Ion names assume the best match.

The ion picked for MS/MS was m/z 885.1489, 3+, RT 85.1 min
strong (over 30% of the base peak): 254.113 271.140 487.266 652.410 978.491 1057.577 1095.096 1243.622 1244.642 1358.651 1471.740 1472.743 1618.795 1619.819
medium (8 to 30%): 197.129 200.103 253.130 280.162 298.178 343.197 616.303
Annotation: y4 (487.266), y5 (616.303), y9 (1057.577), y11 (1243.622), y12 (1358.651), y13 (1471.740), y14 (1618.795), b2 (200.103), b3 (271.140), y17-NH3 2+ (978.491), b3-H2O (253.130), b3-NH3 (254.113), internal PV (197.129), internal PVT (298.178), internal TLQ (343.197)
Best hit: QAAPVTLQLLFLDGEEALKEWGPK (0.90)
Modified residues: none
Molecular formula: C123H193N29O36
Calculated mass: 2652.4163 Da
Bonds covered: 9 of 23
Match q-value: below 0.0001

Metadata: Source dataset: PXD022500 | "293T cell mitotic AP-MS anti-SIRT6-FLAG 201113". The sample analysed here came from Homo sapiens. Experimental condition: strain: HEK293T; material: cells; treatment: paclitaxel (mitotic arrest); time: mitosis; medium: DMEM with 10% fetal bovine serum; extract: anti-FLAG immunoprecipitation, in-gel digest. enzyme=trypsin. MS2 spectra: HCD, acquired on Q Exactive HF.